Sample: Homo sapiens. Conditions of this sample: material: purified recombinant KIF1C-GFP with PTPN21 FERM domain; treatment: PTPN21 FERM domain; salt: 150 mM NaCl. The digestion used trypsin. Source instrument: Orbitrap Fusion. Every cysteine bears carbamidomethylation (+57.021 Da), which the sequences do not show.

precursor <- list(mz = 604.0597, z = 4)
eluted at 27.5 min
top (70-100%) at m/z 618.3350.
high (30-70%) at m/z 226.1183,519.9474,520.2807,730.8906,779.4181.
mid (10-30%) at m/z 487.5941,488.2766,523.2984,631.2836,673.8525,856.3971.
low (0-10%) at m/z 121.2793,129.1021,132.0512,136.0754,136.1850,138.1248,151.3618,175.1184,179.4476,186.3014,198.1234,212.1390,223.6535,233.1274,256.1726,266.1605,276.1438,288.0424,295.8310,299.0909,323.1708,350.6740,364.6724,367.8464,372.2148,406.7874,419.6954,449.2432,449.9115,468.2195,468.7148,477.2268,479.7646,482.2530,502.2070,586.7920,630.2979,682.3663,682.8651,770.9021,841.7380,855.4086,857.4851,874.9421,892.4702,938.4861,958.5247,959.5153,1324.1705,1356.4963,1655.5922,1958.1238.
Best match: KHN(deam)SYPQPPQPYPAQRPPGPR
Posterior probability: 0.95
Modifications: deamidation on N3 | Explained intensity: 79% | Bonds covered: 11 of 20 | Protein: Kinesin-like protein KIF1C (KIF1C, O43896) | Protein positions: 1057-1077 | Precursor neutral mass: 2412.210 Da | Stretches of unproven order: K1-H2, N3-S4, P11-Y12, P13-R16, P17-P20
Interpreted peaks:
175.1184  y1
523.2984  y5
488.2766  y9 2+
618.3350  y11 2+
682.3663  y12 2+
730.8906  y13 2+
487.5941  y13 3+
779.4181  y14 2+
519.9474  y14 3+
266.1605  b2
468.2195  b4
631.2836  b5
364.6724  b6 2+
856.3971  b7
477.2268  b8 2+
958.5247  y9-NH3
479.7646  y9-NH3 2+
673.8525  y12-NH3 2+
770.9021  y14-NH3 2+
419.6954  b7-H2O 2+
468.7148  b8-NH3 2+
198.1234  internal PQ-CO
226.1183  internal PQ
323.1708  internal PQP
136.0754  immonium Y
520.2807  y14 3+ isotope
682.8651  y12 2+ isotope